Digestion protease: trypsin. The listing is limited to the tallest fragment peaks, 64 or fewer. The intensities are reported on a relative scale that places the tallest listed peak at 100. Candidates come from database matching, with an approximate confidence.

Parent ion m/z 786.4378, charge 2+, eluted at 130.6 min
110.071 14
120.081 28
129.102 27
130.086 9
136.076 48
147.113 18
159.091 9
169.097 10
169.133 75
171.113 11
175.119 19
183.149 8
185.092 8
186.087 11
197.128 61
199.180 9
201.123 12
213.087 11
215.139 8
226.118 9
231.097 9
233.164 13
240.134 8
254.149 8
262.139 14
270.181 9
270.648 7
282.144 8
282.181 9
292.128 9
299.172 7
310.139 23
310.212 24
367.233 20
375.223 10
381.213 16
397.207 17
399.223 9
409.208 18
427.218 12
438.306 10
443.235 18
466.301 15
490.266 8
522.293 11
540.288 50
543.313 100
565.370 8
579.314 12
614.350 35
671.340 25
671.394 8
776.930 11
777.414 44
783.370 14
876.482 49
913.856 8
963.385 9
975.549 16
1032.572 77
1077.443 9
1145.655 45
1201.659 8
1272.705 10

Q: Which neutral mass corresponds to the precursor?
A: Mass (neutral) 1570.861 Da, computed as (m/z − 1.00728) × 2.

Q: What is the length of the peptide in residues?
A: Its length is 15 residues.

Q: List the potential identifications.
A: ETPVLGVVYAPAIDK
Confidence: near certain

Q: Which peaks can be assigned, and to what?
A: 129.102: y1-H2O+ | 130.086: y1-NH3+ | 136.076: imm. Y | 147.113: y1+ | 169.097: internal AP | 169.133: internal PV-CO | 171.113: internal LG | 197.128: internal PV | 213.087: b2-H2O+ | 231.097: b2+ | 240.134: internal APA | 262.139: y2+ | 270.181: internal VLG | 282.181: internal PAI | 310.139: b3-H2O+ | 310.212: internal PVL | 367.233: internal PVLG | 375.223: y3+ | 397.207: internal PAID | 399.223: a4+ | 409.208: b4-H2O+ | 427.218: b4+ | 466.301: internal PVLGV | 522.293: b5-H2O+ | 543.313: y5+ | 565.370: internal PVLGVV | 579.314: b6-H2O+ | 614.350: y6+ | 671.394: y13++ | 777.414: y7+ | 876.482: y8+ | 975.549: y9+ | 1032.572: y10+ | 1145.655: y11+

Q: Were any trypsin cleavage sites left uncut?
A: No missed cleavages.

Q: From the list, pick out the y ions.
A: y1, y2, y3, y5, y6, y7, y8, y9, y10, y11 and y13.